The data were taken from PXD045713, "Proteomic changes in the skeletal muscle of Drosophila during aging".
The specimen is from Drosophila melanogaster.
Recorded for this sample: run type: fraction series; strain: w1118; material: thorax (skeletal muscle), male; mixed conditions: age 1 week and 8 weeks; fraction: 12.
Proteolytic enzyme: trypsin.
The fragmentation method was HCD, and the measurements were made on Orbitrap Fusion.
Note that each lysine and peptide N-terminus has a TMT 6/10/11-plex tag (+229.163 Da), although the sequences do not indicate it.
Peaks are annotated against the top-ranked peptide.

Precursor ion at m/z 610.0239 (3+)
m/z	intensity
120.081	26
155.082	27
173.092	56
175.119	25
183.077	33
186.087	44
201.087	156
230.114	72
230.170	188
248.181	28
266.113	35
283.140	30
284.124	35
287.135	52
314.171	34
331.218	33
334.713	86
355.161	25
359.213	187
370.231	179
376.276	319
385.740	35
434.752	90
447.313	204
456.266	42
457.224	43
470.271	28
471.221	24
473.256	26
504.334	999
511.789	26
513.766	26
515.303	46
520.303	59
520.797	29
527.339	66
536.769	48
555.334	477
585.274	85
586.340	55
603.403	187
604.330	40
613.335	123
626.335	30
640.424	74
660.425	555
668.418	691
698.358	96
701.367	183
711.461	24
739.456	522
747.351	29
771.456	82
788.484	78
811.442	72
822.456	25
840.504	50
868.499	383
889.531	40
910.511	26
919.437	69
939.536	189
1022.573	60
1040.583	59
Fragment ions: 376.276 is y1 +K | 447.313 is y2 +A | 504.334 is y3 +G | 603.403 is y4 +V | 660.425 is y5 +G | 788.484 is y6 +Q | 889.531 is y7 +T | 359.213 is b1 +E | 456.266 is b2 +P | 555.334 is b3 +V | 668.418 is b4 +I | 739.456 is b5 +A | 868.499 is b6 +E | 939.536 is b7 +A | 1040.583 is b8 +T | 771.456 is y6-NH3 | 1022.573 is b8-H2O | 331.218 is a1 | 527.339 is a3 | 640.424 is a4 | 711.461 is a5 | 840.504 is a6 | 155.082 is internal AT-H2O | 173.092 is internal AT | 183.077 is internal AE-H2O | 186.087 is internal QG | 201.087 is internal AE | 230.114 is internal TQ | 287.135 is internal TQG | 314.171 is internal IAE | 230.170 is whole tag
Call: EPVIAEATQGVGAK, near certain, 99%
Formula: C75[13C]8H140N18[15N]2O25; Theoretical neutral mass: 1827.0508 Da; Mass error: -0.5 ppm; Matched intensity: 77%; Precursor neutral mass: 1827.050 Da